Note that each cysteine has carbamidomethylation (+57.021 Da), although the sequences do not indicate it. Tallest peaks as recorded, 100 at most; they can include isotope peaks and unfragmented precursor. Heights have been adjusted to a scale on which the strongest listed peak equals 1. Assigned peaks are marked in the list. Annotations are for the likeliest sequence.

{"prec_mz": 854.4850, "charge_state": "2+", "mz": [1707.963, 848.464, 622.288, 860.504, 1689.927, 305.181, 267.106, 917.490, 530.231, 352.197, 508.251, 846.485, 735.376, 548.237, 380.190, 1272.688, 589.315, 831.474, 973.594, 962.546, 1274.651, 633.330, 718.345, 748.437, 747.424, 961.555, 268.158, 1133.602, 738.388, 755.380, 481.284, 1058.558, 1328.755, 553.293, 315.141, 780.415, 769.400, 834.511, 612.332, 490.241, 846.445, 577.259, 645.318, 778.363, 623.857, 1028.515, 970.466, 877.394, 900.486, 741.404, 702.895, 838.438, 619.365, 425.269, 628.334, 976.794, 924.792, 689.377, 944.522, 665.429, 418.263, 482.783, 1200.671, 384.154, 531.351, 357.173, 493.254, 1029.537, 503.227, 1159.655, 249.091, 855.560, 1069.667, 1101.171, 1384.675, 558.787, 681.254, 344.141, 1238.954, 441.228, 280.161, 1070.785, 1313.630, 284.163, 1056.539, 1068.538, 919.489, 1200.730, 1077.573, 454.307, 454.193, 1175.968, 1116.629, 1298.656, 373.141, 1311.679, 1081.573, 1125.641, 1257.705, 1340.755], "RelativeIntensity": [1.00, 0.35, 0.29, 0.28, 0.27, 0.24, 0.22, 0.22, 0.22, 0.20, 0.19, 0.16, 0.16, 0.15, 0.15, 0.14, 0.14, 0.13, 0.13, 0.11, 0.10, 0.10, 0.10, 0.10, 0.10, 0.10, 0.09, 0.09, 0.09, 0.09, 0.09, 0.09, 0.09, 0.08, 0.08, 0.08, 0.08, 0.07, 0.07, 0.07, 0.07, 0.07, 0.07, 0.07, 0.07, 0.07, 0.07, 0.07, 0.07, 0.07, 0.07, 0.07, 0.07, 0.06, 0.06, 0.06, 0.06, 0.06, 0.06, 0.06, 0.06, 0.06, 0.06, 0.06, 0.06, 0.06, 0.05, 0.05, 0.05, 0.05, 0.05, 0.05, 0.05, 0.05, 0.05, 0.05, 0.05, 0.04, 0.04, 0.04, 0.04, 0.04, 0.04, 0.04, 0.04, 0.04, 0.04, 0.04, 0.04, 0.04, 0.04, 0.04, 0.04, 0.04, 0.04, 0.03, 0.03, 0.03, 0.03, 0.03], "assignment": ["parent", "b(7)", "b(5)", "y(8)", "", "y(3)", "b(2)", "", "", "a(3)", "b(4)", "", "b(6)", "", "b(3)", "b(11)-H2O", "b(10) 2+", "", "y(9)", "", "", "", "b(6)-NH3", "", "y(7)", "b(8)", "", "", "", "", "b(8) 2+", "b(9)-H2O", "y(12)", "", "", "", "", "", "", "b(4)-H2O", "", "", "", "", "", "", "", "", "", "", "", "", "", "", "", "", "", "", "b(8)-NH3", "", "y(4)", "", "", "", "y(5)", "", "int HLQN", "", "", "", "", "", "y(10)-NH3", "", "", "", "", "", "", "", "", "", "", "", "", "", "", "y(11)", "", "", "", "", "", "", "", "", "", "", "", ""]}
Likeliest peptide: (ac)-SHLQNLLLDTLLGTK
How sure: high
Modifications: acetylation on the N-terminus
Molecular formula: C76H130N20O24
Mass error: -0.7 ppm
Explained intensity: 46%
Bonds covered: 10 of 14

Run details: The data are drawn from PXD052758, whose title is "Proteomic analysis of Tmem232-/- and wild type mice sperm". Biological source: Mus musculus. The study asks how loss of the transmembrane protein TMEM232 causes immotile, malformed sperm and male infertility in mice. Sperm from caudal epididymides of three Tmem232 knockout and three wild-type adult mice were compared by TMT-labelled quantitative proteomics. Experimental condition: material: sperm from caudal epididymis; time: 8 weeks old; multiplexed genotypes: Tmem232 knockout and wild type. The digest was prepared with trypsin. MS/MS acquired on timsTOF Pro. Note that fragments of known charge are reported as if singly charged.